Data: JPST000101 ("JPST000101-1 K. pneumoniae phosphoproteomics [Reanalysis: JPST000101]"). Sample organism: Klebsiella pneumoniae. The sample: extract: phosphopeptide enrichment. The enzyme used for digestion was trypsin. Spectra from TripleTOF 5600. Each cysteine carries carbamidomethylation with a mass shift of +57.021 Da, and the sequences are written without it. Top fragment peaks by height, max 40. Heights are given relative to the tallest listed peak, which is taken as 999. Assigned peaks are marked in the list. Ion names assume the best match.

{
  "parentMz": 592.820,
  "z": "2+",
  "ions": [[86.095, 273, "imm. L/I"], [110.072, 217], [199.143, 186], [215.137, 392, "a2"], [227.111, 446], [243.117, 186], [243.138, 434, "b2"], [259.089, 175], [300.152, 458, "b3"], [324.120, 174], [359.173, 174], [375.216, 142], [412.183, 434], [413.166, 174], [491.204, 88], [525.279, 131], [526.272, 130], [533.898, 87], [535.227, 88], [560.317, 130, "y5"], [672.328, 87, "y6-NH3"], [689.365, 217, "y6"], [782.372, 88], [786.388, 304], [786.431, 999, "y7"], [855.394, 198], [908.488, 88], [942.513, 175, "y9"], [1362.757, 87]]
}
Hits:
#1 IEGVPEANISR [90%]
PTMs: none
Calculated mass: 1183.6197 Da
Intensity explained: 47%
Backbone bonds with an ion: 5 of 10
Order not shown by the fragments: I1-E2, A7-R11